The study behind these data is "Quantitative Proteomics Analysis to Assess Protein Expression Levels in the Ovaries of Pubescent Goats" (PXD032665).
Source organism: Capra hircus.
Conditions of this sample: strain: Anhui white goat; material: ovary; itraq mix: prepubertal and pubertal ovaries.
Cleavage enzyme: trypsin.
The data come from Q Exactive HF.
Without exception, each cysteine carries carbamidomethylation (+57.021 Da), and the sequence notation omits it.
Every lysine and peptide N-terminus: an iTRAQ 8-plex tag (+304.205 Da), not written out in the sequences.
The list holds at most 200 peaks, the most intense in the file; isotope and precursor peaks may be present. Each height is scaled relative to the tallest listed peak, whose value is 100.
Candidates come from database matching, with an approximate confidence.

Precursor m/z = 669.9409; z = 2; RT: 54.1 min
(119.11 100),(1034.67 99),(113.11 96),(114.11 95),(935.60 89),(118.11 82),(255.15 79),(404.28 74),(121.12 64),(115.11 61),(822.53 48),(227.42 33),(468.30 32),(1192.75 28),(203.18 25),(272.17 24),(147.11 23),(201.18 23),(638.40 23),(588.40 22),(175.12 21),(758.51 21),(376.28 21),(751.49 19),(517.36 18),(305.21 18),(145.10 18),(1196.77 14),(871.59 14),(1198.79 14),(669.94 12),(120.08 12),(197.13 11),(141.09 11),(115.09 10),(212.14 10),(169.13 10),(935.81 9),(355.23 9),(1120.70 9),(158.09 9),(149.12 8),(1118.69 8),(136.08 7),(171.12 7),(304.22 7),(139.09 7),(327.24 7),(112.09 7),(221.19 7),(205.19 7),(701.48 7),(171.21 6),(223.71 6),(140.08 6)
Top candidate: VIALGLPVPR
How sure: 0.99
PTMs: only the fixed ones; Monoisotopic mass: 1337.8702 Da; Mass error: -2.2 ppm; Intensity explained: 71%; Backbone bonds with an ion: 8 of 9; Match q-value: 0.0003
Marked peaks:
ion	m/z
reporter ion	119.11
reporter ion	113.11
reporter ion	114.11
y9	935.60
reporter ion	118.11
y2-17	255.15
b1	404.28
reporter ion	121.12
reporter ion	115.11
y8	822.53
y4	468.30
y2	272.17
y6	638.40
b3	588.40
y1	175.12
b5	758.51
a1	376.28
y7	751.49
b2	517.36
b6	871.59
precursor^2	669.94
int(PV)	197.13
int(PV-28)	169.13
int(IALG)	355.23
y1-17	158.09
imm. R-17	112.09
b4	701.48